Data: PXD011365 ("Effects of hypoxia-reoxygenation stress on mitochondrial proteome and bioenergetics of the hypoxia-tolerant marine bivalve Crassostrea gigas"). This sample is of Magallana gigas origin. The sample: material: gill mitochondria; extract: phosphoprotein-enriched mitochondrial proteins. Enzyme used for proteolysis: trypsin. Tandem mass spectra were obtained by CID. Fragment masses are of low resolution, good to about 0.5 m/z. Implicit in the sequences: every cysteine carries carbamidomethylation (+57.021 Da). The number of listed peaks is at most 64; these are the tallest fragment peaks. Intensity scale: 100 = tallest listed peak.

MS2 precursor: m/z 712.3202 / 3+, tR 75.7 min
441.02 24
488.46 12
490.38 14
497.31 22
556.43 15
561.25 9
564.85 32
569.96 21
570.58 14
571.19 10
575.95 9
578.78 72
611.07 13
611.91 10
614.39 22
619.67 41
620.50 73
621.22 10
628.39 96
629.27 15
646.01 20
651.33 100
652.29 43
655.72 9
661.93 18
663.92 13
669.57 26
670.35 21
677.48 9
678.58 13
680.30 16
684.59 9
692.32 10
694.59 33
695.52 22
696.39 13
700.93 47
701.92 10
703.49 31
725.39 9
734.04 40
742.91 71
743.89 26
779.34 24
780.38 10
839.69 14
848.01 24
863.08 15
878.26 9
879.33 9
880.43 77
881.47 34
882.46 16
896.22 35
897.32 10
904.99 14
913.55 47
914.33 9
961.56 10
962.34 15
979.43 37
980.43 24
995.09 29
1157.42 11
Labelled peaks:
y5	651.33
b11++	628.39
y7	880.43
y10++	620.50
b10++	578.78
b13++	742.91
y15++ or b16++	913.55
y5 isotope	652.29
y8	979.43
b8	896.22
y7 isotope	881.47
b17++	995.09
y6	779.34
y8 isotope	980.43
b9++	497.31
y8++	490.38
y6 isotope	780.38
b8 isotope	897.32
b8-H2O	878.26
y11++	677.48
Possible sequences: {"N(+0.98)GHNENDNPYVTQPIMYK": "75%", "NGHNEN(+0.98)DNPYVTQPIMYK": "5%", "NGHN(+0.98)ENDNPYVTQPIMYK": "5%", "NGHNENDN(+0.98)PYVTQPIMYK": "5%"}